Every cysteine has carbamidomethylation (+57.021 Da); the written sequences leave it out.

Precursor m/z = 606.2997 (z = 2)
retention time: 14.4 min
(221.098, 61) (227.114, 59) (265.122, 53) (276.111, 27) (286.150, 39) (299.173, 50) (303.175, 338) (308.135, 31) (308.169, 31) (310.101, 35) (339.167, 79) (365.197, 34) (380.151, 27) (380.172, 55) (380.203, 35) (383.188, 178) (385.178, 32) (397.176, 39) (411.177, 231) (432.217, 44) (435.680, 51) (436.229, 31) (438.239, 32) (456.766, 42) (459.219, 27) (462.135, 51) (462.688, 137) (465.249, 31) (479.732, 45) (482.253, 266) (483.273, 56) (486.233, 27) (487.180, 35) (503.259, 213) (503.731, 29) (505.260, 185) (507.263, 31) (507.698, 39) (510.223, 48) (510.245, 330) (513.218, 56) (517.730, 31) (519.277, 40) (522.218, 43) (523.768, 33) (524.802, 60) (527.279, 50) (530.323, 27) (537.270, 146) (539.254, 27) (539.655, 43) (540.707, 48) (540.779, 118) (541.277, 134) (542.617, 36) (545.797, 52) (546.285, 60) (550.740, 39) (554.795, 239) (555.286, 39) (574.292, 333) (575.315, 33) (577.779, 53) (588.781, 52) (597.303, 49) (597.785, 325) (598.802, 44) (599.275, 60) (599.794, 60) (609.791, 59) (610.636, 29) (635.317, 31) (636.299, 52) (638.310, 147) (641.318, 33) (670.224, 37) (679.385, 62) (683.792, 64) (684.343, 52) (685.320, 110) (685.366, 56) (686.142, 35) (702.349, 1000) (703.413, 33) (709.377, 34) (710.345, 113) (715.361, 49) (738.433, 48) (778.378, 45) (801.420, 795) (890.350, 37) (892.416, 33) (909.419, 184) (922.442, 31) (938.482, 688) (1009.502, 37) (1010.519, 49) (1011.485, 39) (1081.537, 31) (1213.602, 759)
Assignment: MAAHVQAAEQR
Probability correct: 99%
Modified residues: none
Precursor error: -2.3 ppm
Share of listed intensity explained: 55%
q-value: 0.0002
Organism: Caulobacter vibrioides
Measured neutral mass: 1210.585 Da
Termini: one end was not made by the enzyme
Residues whose order the peaks leave open: Q10-R11
Peak identities:
- 286.150: y2-NH3
- 303.175: y2
- 308.169: int AHV
- 411.177: b4
- 432.217: y3
- 436.229: int AHVQ
- 482.253: a5
- 486.233: y4-NH3
- 503.259: y4
- 505.260: y9++
- 510.245: b5
- 540.779: y10++
- 541.277: y10++ 13C
- 574.292: y5
- 597.303: prec-H2O++
- 597.785: prec-NH3++
- 638.310: b6
- 684.343: y6-H2O
- 685.320: y6-NH3
- 702.349: y6
- 801.420: y7
- 909.419: b9
- 938.482: y8
- 1009.502: y9

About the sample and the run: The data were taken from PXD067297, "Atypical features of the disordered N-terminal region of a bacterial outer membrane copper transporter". Species of origin: Caulobacter vibrioides NA1000. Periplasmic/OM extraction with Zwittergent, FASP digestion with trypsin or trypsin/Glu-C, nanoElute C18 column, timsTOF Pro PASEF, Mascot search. Conditions of this sample: strain: NA1000; medium: PYE. Digestion of the proteins employed trypsin. Spectra were acquired on timsTOF Pro.